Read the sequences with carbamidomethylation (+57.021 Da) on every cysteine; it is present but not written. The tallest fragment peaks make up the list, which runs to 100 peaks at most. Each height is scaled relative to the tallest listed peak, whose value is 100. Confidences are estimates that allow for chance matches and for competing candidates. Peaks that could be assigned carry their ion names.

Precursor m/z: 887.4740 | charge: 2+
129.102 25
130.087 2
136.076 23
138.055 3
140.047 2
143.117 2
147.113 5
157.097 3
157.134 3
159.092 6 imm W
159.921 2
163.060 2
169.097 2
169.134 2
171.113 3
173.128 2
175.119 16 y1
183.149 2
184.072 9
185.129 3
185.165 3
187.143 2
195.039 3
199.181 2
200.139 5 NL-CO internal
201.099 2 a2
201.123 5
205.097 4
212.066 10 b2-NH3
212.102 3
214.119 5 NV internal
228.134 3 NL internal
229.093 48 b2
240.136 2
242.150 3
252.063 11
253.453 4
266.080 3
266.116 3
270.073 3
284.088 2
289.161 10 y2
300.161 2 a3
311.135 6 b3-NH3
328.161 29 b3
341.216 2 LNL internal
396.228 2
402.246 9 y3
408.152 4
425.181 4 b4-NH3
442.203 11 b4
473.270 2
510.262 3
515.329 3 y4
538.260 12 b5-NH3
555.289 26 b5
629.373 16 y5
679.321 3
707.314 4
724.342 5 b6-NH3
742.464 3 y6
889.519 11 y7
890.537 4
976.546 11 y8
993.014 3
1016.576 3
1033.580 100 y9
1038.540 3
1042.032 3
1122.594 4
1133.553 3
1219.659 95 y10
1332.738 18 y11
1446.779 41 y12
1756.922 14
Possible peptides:
- NNVNLWGSFLNLINR (99%)
PTMs: none
Molecular formula: C80H124N24O22
Monoisotopic mass: 1772.9322 Da
Intensity explained: 71%
Bond coverage: 13 of 14
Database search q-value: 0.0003
Precursor neutral mass: 1772.933 Da

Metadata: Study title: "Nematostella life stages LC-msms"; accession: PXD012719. organism=Nematostella vectensis. Protein cleavage by trypsin. The mass spectrometer used for acquisition was Q Exactive. Processing: isotope clusters collapsed and converted to charge 1; other peaks left as measured.